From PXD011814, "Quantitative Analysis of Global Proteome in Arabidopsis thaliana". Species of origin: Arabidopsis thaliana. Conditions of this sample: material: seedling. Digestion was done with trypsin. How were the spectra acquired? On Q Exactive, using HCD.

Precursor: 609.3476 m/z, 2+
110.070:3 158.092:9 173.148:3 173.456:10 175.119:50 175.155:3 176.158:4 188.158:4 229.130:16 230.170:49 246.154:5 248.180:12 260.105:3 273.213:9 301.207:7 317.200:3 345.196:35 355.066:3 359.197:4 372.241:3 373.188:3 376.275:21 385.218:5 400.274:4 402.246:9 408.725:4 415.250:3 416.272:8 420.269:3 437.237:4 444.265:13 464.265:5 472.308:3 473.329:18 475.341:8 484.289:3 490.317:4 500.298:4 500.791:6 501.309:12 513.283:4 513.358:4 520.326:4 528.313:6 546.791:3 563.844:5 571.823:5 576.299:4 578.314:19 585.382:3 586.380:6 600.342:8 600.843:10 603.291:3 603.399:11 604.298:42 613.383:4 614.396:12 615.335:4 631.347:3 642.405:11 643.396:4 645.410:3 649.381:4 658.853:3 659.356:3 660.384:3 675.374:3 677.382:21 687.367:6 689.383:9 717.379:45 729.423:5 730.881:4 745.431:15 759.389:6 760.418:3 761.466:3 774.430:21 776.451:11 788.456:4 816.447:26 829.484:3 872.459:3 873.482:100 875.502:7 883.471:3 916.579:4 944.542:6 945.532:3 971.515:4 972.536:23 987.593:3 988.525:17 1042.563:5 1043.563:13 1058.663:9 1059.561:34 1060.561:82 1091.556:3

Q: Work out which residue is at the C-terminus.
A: Arginine, written R.

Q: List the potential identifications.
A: (tmt)-DVC(cam)IVGVAR
Confidence: 0.99

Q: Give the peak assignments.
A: 158.092 y1-NH3 | 175.119 y1 | 229.130 y2-NH3 | 230.170 tag ion | 246.154 y2 | 260.105 int. VC(cam) | 317.200 a1 | 345.196 b1 | 373.188 int. VC(cam)I | 385.218 y4-NH3 | 402.246 y4 | 416.272 a2 | 444.265 b2 | 484.289 y5-NH3 | 501.309 y5 | 576.299 a3 | 600.342 parent-H2O²⁺ | 600.843 parent-H2O²⁺ M+1 | 604.298 b3 | 614.396 y6 | 689.383 a4 | 717.379 b4 | 774.430 y7 | 788.456 a5 | 816.447 b5 | 944.542 a7 | 972.536 b7 | 1043.563 b8

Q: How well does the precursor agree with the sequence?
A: m/z (calc) = 609.3473; error = +0.5 ppm.

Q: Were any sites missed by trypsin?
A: Count: 0.

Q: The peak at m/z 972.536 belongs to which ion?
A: That's b7 at m/z 972.536, in other words the first 7 residues (DVCIVGV), charge 1+.

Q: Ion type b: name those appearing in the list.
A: b1, b2, b3, b4, b5, b7 and b8.